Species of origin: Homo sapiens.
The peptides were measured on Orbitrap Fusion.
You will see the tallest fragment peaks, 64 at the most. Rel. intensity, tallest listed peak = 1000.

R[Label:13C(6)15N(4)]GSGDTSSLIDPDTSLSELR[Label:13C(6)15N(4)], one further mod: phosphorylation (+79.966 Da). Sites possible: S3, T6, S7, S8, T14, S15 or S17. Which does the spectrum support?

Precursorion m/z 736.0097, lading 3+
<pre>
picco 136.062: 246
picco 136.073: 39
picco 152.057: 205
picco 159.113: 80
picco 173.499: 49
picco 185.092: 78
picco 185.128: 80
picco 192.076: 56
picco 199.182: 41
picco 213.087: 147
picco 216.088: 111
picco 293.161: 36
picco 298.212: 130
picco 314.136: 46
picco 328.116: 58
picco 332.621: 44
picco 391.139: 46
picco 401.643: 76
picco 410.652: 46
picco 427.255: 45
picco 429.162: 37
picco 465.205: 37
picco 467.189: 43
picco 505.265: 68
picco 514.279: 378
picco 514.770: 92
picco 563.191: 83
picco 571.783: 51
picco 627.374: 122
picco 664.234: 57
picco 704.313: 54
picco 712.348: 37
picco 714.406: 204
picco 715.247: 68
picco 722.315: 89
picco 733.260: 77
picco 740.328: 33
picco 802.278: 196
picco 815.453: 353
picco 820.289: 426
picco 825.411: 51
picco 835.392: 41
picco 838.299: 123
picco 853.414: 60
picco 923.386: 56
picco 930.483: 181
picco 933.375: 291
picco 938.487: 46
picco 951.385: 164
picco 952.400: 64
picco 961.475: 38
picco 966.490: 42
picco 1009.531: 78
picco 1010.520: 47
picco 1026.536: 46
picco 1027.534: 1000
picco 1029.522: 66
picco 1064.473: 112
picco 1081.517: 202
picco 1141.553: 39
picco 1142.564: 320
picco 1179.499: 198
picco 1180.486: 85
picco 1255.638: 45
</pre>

The ions b3 at 391.139 and b5 at 563.191 fit S3 and not T6. Supporting ion data: b3 at 391.139, b5 at 563.191 and b6 at 664.234. Fit: S3, not S7. The site that agrees with b3 at 391.139, b5 at 563.191 and b6 at 664.234 is S3 and not S8. It is on S3, making the peptide R[Label:13C(6)15N(4)]GS[Phospho]GDTSSLIDPDTSLSELR[Label:13C(6)15N(4)].

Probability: 0.99
Fragment annotation:
* 185.092 = internal DP-CO
* 185.128 = y1
* 213.087 = internal DP
* 293.161 = b3-H3PO4
* 298.212 = y2
* 314.136 = internal PDT
* 328.116 = internal DPD
* 332.621 = b6++
* 391.139 = b3
* 410.652 = b8-H2O++
* 427.255 = y3
* 429.162 = internal DPDT
* 465.205 = b5-H3PO4
* 467.189 = b9-H2O++
* 505.265 = y9-H2O++
* 563.191 = b5
* 571.783 = y10++
* 627.374 = y5
* 664.234 = b6
* 714.406 = y6
* 733.260 = b7-H2O
* 740.328 = b8-H3PO4
* 815.453 = y7
* 820.289 = b8-H2O
* 838.299 = b8
* 853.414 = b9-H3PO4
* 923.386 = a9
* 930.483 = y8
* 933.375 = b9-H2O
* 951.385 = b9
* 952.400 = b9 M+1
* 966.490 = b10-H3PO4
* 1009.531 = y9-H2O
* 1010.520 = y9-NH3
* 1027.534 = y9
* 1064.473 = b10
* 1081.517 = b11-H3PO4
* 1142.564 = y10
* 1179.499 = b11
* 1180.486 = b11 M+1
* 1255.638 = y11